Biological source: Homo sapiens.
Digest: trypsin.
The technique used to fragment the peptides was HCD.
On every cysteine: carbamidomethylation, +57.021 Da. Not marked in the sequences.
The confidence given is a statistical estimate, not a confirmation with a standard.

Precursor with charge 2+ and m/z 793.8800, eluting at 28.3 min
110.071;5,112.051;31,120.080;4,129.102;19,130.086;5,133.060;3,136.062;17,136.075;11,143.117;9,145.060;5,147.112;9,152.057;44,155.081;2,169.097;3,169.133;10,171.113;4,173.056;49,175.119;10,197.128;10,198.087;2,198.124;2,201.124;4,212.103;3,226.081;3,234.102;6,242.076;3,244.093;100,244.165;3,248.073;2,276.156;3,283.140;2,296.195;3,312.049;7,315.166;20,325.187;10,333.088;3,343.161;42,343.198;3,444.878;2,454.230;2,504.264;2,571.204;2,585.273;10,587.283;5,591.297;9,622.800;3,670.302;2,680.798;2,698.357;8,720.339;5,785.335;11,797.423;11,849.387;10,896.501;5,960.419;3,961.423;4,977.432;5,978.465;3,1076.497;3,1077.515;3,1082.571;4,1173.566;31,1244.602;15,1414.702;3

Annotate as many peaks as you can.
y1+ +K (147.11); y2+ +E (276.16); y4+ +DL (504.26); y5+ +S (591.30); y6+ +E (720.34); y7+ +E (849.39); y8+ +Q (977.43); y9+ +V (1076.50); y10+ +P (1173.57); y10++ (587.28); y11+ +A (1244.60); y11++ (622.80); y13+ +AV (1414.70); b1+ +(carb)-E (173.06); b2+ +A (244.09); b3+ +V (343.16); y1-H2O+ (129.10); y1-NH3+ (130.09); y8-NH3+ (960.42); b2-H2O+ (226.08); b9-H2O+ (978.47); a1+ (145.06); a3+ (315.17); internal AV-CO (143.12); internal AP (169.10); internal PV-CO (169.13); internal AV (171.11); internal PV (197.13); internal PVQ (325.19); internal PVQE (454.23); internal PVQEES (670.30)

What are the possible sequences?
(carb)-EAVAPVQEESDLEK
How sure: 99%

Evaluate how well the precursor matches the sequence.
m/z (calc) = 793.8808; error = -1.1 ppm.